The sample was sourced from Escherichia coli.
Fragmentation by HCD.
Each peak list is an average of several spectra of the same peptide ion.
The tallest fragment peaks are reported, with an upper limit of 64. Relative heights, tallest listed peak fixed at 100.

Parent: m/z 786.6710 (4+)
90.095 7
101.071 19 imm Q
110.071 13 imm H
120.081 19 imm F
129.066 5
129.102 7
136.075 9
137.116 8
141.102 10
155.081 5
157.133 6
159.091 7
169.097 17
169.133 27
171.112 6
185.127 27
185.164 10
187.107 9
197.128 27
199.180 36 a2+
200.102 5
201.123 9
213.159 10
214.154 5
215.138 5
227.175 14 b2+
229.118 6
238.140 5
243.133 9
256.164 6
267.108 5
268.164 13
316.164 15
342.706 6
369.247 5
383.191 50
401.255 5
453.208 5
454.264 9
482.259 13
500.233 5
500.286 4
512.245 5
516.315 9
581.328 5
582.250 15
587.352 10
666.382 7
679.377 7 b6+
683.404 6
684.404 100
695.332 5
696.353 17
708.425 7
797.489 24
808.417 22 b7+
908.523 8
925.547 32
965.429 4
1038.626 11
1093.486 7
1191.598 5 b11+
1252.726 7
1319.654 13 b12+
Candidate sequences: {"IITDVHEPSQAQPVADVVDVIQ[+0.9840]LPAFLAR[+0.9840]": 0.55}